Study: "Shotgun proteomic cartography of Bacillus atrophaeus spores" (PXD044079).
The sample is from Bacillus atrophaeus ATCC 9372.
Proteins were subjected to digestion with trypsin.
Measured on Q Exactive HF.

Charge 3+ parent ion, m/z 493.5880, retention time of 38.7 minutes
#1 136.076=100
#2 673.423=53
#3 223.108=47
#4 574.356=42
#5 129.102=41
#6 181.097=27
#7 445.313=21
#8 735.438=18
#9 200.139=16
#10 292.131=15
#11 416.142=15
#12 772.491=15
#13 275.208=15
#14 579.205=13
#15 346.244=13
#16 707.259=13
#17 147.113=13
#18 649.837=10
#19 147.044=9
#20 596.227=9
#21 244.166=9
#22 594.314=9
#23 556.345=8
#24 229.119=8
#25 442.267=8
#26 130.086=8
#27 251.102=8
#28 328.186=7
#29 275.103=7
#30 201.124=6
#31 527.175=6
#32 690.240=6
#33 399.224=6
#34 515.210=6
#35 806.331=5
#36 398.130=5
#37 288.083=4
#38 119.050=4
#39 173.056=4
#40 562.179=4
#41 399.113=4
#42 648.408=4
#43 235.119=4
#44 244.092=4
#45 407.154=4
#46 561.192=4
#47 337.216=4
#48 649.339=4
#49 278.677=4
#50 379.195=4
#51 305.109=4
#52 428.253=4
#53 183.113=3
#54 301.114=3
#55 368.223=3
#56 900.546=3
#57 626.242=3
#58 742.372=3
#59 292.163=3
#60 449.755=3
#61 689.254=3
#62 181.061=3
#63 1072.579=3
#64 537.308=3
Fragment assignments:
y1 +K	147.113
y2 +K	275.208
y3 +A	346.244
y4 +V	445.313
y5 +E	574.356
y6 +V	673.423
y6++	337.216
y7 +V	772.491
y8 +Q	900.546
y11++ +DGD	594.314
b2 +YQ	292.131
b3 +D	407.154
b5 +GD	579.205
b6 +Q	707.259
b7 +V	806.331
y1-H2O	129.102
y1-NH3	130.086
y5-H2O	556.345
y5-H2O++	278.677
y8-NH3++	442.267
y12-H2O++	649.339
y12-NH3++	649.837
b2-NH3	275.103
b5-H2O	561.192
b5-NH3	562.179
b6-H2O	689.254
b6-NH3	690.240
internal DG	173.056
internal AK	200.139
internal VE-CO	201.124
internal VE	229.119
internal QD	244.092
internal DGD	288.083
internal QDG	301.114
internal VVE	328.186
internal VEVA	399.224
internal QDGD	416.142
internal EVAK	428.253
imm. Y	136.076
ID: YQDGDQVVEVAKK 0.99
Elemental formula: C64H103N17O23
Precursor error: +0.6 ppm
Intensity explained: 73%
Precursor neutral mass: 1477.742 Da
Order not shown by the fragments: Y1-Q2, G4-D5